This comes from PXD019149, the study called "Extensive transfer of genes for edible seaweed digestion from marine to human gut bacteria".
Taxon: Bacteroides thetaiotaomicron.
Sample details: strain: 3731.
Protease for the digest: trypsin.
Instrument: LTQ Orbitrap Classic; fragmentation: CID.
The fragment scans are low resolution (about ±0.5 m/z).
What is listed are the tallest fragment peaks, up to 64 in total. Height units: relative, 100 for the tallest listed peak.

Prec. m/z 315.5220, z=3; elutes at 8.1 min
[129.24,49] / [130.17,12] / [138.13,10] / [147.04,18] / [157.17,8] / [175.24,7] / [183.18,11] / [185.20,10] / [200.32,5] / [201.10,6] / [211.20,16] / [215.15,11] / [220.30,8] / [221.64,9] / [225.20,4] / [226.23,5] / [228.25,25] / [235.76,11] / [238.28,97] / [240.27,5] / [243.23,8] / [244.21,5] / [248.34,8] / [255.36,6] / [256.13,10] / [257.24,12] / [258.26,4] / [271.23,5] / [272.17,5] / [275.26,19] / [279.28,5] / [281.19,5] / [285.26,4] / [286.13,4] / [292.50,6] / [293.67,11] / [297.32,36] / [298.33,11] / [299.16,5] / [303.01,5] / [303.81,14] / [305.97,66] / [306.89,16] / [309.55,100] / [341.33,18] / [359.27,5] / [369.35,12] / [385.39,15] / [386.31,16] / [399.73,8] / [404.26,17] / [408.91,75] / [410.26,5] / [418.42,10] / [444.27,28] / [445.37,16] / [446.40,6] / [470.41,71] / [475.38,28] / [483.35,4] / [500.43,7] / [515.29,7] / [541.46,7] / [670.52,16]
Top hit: ARLEAEKK (0.99)
Elemental formula: C40H73N13O13
Theoretical neutral mass: 943.5451 Da
Intensity explained: 48%
Bonds covered: 5 of 7
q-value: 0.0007
Residues whose order the peaks leave open: A1-R2
Fragment ions: y2 (275.26), y3 (404.26), y4 (475.38), y4^2 (238.28), y6^2 (359.27), b2 (228.25), b3 (341.33), b4 (470.41), b4^2 (235.76), b5 (541.46), b5^2 (271.23), b6 (670.52), y1-18 (129.24), y2-18 (257.24), y3-18 (386.31), b2-17 (211.20), a2 (200.32), p-18^3 (309.55)